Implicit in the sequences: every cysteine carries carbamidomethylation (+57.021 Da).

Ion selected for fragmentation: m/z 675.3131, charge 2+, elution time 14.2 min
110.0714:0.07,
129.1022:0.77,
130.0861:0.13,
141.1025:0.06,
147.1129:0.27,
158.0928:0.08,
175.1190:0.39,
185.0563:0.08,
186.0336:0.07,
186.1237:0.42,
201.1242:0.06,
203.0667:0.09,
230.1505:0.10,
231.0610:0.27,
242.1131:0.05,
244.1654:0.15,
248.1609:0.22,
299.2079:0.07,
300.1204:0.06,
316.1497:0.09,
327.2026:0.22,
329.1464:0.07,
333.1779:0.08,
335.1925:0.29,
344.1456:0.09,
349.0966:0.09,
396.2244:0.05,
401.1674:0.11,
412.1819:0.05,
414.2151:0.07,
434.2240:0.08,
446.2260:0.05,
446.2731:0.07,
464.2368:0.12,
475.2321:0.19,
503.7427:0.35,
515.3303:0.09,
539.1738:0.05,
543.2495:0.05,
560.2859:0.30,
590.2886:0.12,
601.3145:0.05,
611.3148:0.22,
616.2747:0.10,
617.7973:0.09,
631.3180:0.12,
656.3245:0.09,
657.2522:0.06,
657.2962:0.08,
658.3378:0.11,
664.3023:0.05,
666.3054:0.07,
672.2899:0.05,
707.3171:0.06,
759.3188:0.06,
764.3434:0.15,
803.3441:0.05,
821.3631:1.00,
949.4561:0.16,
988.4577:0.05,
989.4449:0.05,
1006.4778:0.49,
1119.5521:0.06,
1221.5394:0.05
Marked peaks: y1+ +K (147.1129); y2+ +T (248.1609); y3+ +S (335.1925); y4+ +E (464.2368); y6+ +NE (707.3171); y7+ +G (764.3434); y8+ +G (821.3631); y9+ +K (949.4561); y9++ (475.2321); y10+ +G (1006.4778); y10++ (503.7427); y11+ +L (1119.5521); y11++ (560.2859); y12++ +D (617.7973); b2+ +DD (231.0610); b3+ +L (344.1456); b4+ +G (401.1674); y1-H2O+ (129.1022); y1-NH3+ (130.0861); y2-H2O+ (230.1505); y4-H2O+ (446.2260); y8-H2O+ (803.3441); y10-H2O+ (988.4577); y10-NH3+ (989.4449); a2+ (203.0667); a3+ (316.1497); prec-H2O++ (666.3054); internal GK (186.1237); internal LGK (299.2079)
Leading candidate: DDLGKGGNEESTK
Conf.: confident, 99%
Other contenders: none in contention
Mods: none
Molecular formula: C53H88N16O25
Mass error: +0.7 ppm
Explained intensity: 66%
Bonds covered: 11 of 12
Protein: Superoxide dismutase [Cu-Zn] (SOD1, P00441)
Location: 125-137
Species: Homo sapiens
Order not fixed by the main ion series: N8-E9

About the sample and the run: The material is from Homo sapiens. Sample details: clinical group: histologically normal; time: adult; material: kidney; extract: SDS-PAGE gel protein fractionation; method: gel fractionation, LTQ Orbitrap Elite; fraction: 29. Tandem mass spectra were obtained by HCD.